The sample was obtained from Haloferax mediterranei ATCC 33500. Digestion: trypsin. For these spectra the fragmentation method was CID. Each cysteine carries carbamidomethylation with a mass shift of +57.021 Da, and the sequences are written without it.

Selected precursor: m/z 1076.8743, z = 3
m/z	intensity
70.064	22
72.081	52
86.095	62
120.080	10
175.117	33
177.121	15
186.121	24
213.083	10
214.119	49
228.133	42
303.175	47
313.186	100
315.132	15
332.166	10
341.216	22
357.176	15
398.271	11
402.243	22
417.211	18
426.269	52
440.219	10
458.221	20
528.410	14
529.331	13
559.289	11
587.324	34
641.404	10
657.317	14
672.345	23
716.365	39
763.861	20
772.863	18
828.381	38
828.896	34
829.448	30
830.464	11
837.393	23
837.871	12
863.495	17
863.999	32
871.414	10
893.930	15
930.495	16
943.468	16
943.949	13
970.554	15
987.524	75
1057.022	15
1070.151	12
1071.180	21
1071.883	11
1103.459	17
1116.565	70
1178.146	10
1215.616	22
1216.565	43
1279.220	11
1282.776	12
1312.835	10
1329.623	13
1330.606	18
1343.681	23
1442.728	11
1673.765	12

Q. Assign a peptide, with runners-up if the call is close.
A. LAGTNAEEGMEILNTELVQVEGTLENAVQR (confident, 99%)

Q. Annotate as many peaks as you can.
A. imm. V at 72.081, imm. L/I at 86.095, y1 at 175.117, LN internal at 228.133, y2 at 303.175, ILN internal at 341.216, QVE internal at 357.176, y3 at 402.243, LNTE internal at 458.221, y5 at 587.324, b7 at 657.317, y12++ at 672.345, y6 at 716.365, y7 at 829.448, y8 at 930.495, y9 at 987.524, precursor-NH3+++ at 1071.180, b11 at 1103.459, y10 at 1116.565, y11 at 1215.616, b13 at 1329.623, y12 at 1343.681, b16 at 1673.765

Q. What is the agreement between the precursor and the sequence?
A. Theory gives m/z 1076.8733; the error is then +1.0 ppm.

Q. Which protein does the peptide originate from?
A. Succinate--CoA ligase [ADP-forming] subunit beta (sucC, I3R7E5), residues 342 to 371.

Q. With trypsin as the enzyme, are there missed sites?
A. No site was missed.

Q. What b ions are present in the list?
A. b7, b11, b13 and b16.